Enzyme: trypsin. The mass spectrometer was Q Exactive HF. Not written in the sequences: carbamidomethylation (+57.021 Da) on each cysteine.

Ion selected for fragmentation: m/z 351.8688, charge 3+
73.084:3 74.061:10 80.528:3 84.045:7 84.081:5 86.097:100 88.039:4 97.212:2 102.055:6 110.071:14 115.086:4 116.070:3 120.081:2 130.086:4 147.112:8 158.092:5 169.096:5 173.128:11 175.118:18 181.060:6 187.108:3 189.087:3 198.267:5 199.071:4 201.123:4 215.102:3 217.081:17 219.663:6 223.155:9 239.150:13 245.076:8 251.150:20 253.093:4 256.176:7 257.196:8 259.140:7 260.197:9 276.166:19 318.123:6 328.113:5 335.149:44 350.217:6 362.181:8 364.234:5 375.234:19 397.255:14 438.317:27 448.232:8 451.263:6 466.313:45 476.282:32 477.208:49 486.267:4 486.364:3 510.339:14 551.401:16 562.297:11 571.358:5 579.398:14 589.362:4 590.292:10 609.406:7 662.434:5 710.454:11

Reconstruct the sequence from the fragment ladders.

The uncharged mass of the precursor at m/z 351.8688 (3+) is 1052.585 Da.

y ions in order from the C-terminus, measured from water plus a proton (19.018):
y1 147.112: +128.094 = K
y2 260.197: +113.085 = L/I
y3 397.255: +137.058 = H
y4 510.339: +113.084 = L/I
y5 609.406: +99.067 = V
y6 710.454: +101.048 = T
From the end of the y ladder to the whole peptide (MH+): 343.14 = an unread stretch

From these steps alone: [gap 343.14]TVLHLK. L = Leu or Ile.

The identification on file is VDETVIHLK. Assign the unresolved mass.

343.14 = VDE (calculated 343.138)
Calculated mass 1052.587 Da; observed 1052.585 Da.

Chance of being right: 0.99
Fragment assignments: 74.06 (y1++); 84.05 (E-H2O immonium); 84.08 (K-NH3 immonium); 86.10 (L/I immonium); 88.04 (D immonium); 102.06 (E immonium); 110.07 (H immonium); 130.09 (y1-NH3); 147.11 (y1); 187.11 (a2); 215.10 (b2); 260.20 (y2); 350.22 (internal VIH); 364.23 (internal IHL); 397.26 (y3); 451.26 (internal TVIH); 510.34 (y4); 609.41 (y5); 710.45 (y6)
Looks chimeric with: VRPLLTVTR, charge 3, m/z 352.23; its peaks: 175.12 (y1); 256.18 (b2); 276.17 (y2); 375.23 (y3); 466.31 (b4); 476.28 (y4); 579.40 (b5); 589.36 (y5)